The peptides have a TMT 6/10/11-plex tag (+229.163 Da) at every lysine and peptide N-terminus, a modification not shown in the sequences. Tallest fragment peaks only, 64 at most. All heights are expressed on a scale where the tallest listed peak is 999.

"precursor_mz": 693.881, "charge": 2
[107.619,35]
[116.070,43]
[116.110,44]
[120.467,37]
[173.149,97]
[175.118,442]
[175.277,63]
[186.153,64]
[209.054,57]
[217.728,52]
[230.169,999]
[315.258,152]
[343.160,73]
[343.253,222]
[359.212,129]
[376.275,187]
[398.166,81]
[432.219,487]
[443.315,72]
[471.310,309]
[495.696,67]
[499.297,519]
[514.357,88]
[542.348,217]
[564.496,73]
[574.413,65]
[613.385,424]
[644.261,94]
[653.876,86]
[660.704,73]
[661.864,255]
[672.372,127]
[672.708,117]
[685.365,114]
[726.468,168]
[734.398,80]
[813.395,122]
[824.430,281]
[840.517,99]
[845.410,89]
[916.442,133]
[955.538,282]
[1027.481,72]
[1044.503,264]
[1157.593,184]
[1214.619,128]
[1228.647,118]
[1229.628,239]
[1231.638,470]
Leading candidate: LQAALNDQER
Conf.: 99%
Share of listed intensity explained: 55% | Cleavages seen: 8 of 9 | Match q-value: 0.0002 | Measured neutral mass: 1385.747 Da
Fragment matches: 175.12: y1+ | 230.17: whole tag | 315.26: a1+ | 343.16: internal-LND | 343.25: b1+ | 432.22: y3+ | 443.32: a2+ | 471.31: b2+ | 514.36: a3+ | 542.35: b3+ | 613.39: b4+ | 644.26: y5-NH3+ | 685.37: p-NH3++ | 726.47: b5+ | 840.52: b6+ | 845.41: y7+ | 916.44: y8+ | 955.54: b7+ | 1027.48: y9-NH3+ | 1044.50: y9+

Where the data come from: Organism: Canis lupus familiaris. Recorded for this sample: strain: MDCK-II. Cleavage enzyme: trypsin. These spectra were measured on Orbitrap Fusion Lumos.